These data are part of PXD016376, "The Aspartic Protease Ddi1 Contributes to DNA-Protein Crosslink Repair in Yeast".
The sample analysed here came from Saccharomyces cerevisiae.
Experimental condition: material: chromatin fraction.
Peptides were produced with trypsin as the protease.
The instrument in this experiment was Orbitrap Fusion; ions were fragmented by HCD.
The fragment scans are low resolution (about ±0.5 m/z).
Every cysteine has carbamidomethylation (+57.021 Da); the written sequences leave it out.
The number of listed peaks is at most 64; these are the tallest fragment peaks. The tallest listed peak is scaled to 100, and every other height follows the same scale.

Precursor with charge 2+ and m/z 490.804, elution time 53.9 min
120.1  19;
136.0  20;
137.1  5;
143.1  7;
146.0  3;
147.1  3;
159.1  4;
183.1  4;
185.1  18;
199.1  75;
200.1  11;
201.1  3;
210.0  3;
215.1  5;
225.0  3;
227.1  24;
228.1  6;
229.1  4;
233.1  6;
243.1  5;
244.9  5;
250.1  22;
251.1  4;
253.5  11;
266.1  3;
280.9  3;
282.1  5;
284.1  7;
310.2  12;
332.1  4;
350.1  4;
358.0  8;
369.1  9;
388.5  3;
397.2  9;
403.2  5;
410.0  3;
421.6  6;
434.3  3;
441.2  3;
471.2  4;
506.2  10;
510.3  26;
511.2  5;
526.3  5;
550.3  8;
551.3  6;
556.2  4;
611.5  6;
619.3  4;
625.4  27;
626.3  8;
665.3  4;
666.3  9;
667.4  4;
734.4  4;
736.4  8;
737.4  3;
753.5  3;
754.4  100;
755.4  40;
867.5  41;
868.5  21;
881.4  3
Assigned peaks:
ion	m/z
y1+ +R[Label:13C(6)15N(4)]	185.1
y2+ +V	284.1
y3+ +L	397.2
y4+ +L	510.3
y5+ +D	625.4
y6+ +E	754.4
y7+ +L	867.5
b2+ +IL	227.1
b4+ +ED	471.2
y6-H2O+	736.4
a2+	199.1
y4+ iso1	511.2
y5+ iso1	626.3
y6+ iso1	755.4
y7+ iso1	868.5
Proposed peptide: ILEDLLVR[Label:13C(6)15N(4)] (99%)
PTMs: a heavy SILAC label on R8
Theoretical neutral mass: 979.5942 Da
Matched intensity: 58%
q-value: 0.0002
From protein: m7GpppN-mRNA hydrolase (DCP2, P53550)
Protein's organism: Saccharomyces cerevisiae
Residues the ladder does not order: none